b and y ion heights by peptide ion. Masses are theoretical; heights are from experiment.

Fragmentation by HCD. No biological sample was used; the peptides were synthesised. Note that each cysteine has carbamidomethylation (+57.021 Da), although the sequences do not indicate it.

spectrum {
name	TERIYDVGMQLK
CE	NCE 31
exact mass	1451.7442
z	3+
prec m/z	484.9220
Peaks
[147.113] 120 = y1;
[231.098] 40 = b2;
[260.152] 10 = y4 2+;
[260.197] 150 = y2;
[288.662] 10 = y5 2+;
[338.197] 30 = y6 2+;
[387.199] 130 = b3;
[388.255] 100 = y3;
[389.690] 160 = b6 2+;
[500.283] 160 = b4;
[519.296] 140 = y4;
[576.317] 999 = y5;
[611.834] 100 = y10 2+;
[663.346] 90 = b5;
[675.386] 180 = y6;
[676.356] 120 = y11 2+;
[778.373] 999 = b6;
[790.413] 130 = y7;
[877.441] 30 = b7;
[934.463] 40 = b8;
[953.476] 20 = y8
}

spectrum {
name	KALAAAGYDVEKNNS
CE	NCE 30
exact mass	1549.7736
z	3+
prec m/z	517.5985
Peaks
[106.050] 143 = y1;
[200.139] 36 = b2;
[220.093] 24 = y2;
[263.671] 59 = b6 2+;
[292.182] 36 = b7 2+;
[313.223] 95 = b3;
[334.136] 71 = y3;
[345.674] 83 = y6 2+;
[384.261] 131 = b4;
[431.227] 36 = b9 2+;
[455.298] 404 = b5;
[462.231] 262 = y4;
[526.335] 321 = b6;
[583.356] 999 = b7;
[591.273] 583 = y5;
[666.351] 59 = b13 2+;
[690.342] 238 = y6;
[723.373] 71 = b14 2+;
[746.420] 178 = b8;
[805.369] 250 = y7;
[861.446] 547 = b9;
[960.515] 48 = b10;
[968.432] 12 = y8;
[1089.557] 36 = b11
}

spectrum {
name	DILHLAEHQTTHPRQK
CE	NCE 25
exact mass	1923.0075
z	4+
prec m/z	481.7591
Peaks
[147.113] 20 = y1;
[229.118] 140 = b2;
[264.666] 100 = y4 2+;
[378.204] 70 = y9 3+;
[383.720] 10 = y6 2+;
[396.716] 20 = b7 2+;
[434.243] 50 = y7 2+;
[444.897] 40 = y11 3+;
[465.246] 50 = b8 2+;
[466.237] 70 = b12 3+;
[479.261] 20 = b4;
[482.592] 140 = y12 3+;
[498.273] 80 = y8 2+;
[528.278] 450 = y13 3+;
[550.622] 20 = b14 3+;
[565.973] 999 = y14 3+;
[566.802] 50 = y9 2+;
[593.308] 20 = b15 3+;
[603.667] 20 = y15 3+;
[630.323] 20 = b11 2+;
[631.323] 20 = y10 2+;
[666.842] 80 = y11 2+;
[698.852] 10 = b12 2+;
[723.384] 160 = y12 2+;
[792.425] 20 = b7
}

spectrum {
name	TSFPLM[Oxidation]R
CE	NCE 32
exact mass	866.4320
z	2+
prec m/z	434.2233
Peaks
[175.119] 150 = y1;
[189.087] 275 = b2;
[266.649] 587 = y4 2+;
[322.154] 50 = y2;
[340.183] 125 = y5 2+;
[435.238] 162 = y3;
[532.291] 999 = y4;
[679.360] 250 = y5;
[766.392] 50 = y6
}

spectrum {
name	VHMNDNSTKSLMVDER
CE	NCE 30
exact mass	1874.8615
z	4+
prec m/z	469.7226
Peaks
[175.119] 260 = y1;
[237.135] 370 = b2;
[259.632] 60 = y4 2+;
[304.162] 999 = y2;
[368.175] 100 = b3;
[419.188] 889 = y3;
[482.218] 30 = b4;
[518.257] 649 = y4;
[539.782] 20 = y9 2+;
[557.751] 130 = b10 2+;
[583.298] 80 = y10 2+;
[597.245] 140 = b5;
[614.293] 110 = b11 2+;
[649.297] 120 = y5;
[711.288] 40 = b6;
[762.381] 30 = y6;
[798.320] 20 = b7;
[849.413] 80 = y7;
[899.368] 110 = b8
}

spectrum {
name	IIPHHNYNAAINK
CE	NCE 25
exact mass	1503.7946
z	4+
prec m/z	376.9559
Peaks
[147.113] 240 = y1;
[187.624] 70 = y3 2+;
[223.142] 30 = y4 2+;
[227.175] 450 = b2;
[261.156] 709 = y2;
[330.503] 120 = b8 3+;
[354.182] 20 = b9 3+;
[374.240] 999 = y3;
[426.883] 320 = y11 3+;
[438.230] 110 = b7 2+;
[445.277] 500 = y4;
[464.577] 20 = y12 3+;
[495.251] 559 = b8 2+;
[516.314] 230 = y5;
[522.765] 80 = y9 2+;
[530.770] 320 = b9 2+;
[591.294] 70 = y10 2+;
[630.357] 100 = y6;
[712.389] 20 = b6
}

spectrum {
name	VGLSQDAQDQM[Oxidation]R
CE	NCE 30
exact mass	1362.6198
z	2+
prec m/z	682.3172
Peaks
[157.097] 162 = b2;
[175.119] 162 = y1;
[270.181] 243 = b3;
[322.154] 135 = y2;
[357.213] 135 = b4;
[450.213] 297 = y3;
[485.272] 81 = b5;
[504.214] 162 = y8 2+;
[547.730] 297 = y9 2+;
[565.240] 459 = y4;
[600.299] 162 = b6;
[604.272] 81 = y10 2+;
[632.783] 81 = y11 2+;
[693.298] 513 = y5;
[764.336] 648 = y6;
[879.362] 999 = y7;
[914.421] 27 = b9;
[1007.421] 432 = y8;
[1094.453] 810 = y9;
[1264.559] 108 = y11
}

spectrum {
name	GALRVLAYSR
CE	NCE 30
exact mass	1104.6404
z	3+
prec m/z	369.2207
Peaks
[129.066] 100 = b2;
[175.119] 180 = y1;
[199.629] 70 = b4 2+;
[213.111] 30 = y3 2+;
[249.163] 40 = b5 2+;
[262.151] 270 = y2;
[341.224] 20 = b7 2+;
[398.251] 340 = b4;
[425.214] 480 = y3;
[432.756] 160 = y7 2+;
[489.298] 999 = y8 2+;
[496.251] 709 = y4;
[497.319] 210 = b5;
[524.817] 60 = y9 2+;
[609.336] 130 = y5;
[681.441] 80 = b7;
[708.404] 100 = y6
}

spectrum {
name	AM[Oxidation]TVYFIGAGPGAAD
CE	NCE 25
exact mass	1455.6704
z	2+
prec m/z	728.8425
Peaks
[134.045] 30 = y1;
[205.082] 90 = y2;
[219.080] 50 = b2;
[320.127] 50 = b3;
[419.196] 90 = b4;
[430.193] 260 = y5;
[487.215] 320 = y6;
[558.252] 50 = y7;
[582.259] 60 = b5;
[615.273] 609 = y8;
[728.357] 999 = y9;
[842.412] 120 = b7;
[875.426] 90 = y10;
[899.433] 10 = b8;
[970.470] 40 = b9;
[1027.492] 50 = b10;
[1038.489] 50 = y11;
[1181.566] 20 = b12;
[1252.603] 30 = b13
}

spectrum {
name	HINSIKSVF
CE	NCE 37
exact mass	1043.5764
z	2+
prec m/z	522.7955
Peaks
[166.086] 739 = y1;
[251.150] 999 = b2;
[265.155] 170 = y2;
[297.186] 50 = y5 2+;
[365.193] 150 = b3;
[390.722] 470 = b7 2+;
[440.256] 150 = b8 2+;
[452.225] 519 = b4;
[454.266] 30 = y8 2+;
[480.282] 230 = y4;
[565.309] 440 = b5;
[593.366] 40 = y5;
[693.404] 140 = b6;
[780.436] 70 = b7;
[794.441] 70 = y7;
[907.525] 50 = y8
}

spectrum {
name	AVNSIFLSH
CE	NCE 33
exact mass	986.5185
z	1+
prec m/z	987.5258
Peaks
[156.077] 819 = y1;
[171.113] 130 = b2;
[243.109] 939 = y2;
[285.156] 370 = b3;
[356.193] 669 = y3;
[372.188] 809 = b4;
[485.272] 400 = b5;
[503.261] 999 = y4;
[616.345] 110 = y5;
[632.340] 300 = b6;
[703.377] 100 = y6;
[745.424] 110 = b7;
[817.420] 110 = y7;
[832.456] 80 = b8
}